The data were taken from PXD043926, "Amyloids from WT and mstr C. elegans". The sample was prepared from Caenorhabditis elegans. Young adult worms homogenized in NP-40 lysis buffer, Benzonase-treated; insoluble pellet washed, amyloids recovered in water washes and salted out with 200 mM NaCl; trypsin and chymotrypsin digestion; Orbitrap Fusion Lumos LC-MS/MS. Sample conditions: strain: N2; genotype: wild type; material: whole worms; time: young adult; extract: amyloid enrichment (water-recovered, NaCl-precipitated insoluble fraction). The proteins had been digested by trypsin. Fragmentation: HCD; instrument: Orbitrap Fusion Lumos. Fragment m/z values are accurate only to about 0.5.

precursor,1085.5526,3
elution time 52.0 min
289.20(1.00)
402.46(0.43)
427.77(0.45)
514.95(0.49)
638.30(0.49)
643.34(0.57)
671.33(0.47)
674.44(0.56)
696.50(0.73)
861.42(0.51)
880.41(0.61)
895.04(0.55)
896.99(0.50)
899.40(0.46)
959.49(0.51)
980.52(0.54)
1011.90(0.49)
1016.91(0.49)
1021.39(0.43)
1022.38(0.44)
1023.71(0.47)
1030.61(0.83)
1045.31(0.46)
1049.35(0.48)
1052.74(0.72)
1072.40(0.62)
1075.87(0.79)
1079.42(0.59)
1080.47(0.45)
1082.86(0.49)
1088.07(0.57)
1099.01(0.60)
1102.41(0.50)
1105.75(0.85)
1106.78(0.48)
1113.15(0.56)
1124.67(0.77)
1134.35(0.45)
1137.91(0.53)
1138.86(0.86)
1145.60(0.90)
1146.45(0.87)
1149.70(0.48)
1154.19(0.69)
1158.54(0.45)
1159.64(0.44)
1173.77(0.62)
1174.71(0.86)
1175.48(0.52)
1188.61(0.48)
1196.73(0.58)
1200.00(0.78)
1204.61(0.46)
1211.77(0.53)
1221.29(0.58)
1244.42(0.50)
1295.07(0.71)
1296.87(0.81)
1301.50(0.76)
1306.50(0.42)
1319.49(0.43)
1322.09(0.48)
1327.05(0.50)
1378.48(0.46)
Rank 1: LELAQYREVAAFAQFGSDLDASTQQLLNR
How sure: good
PTMs: none
Bond coverage: 7 of 28
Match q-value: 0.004
Organism: Caenorhabditis elegans
Neutral mass: 3253.636 Da
Peaks accounted for:
289.20  y2
1145.60  y10
1030.61  y9
696.50  b12²⁺
643.34  y5
1113.15  b20²⁺
959.49  y8
896.99  y16²⁺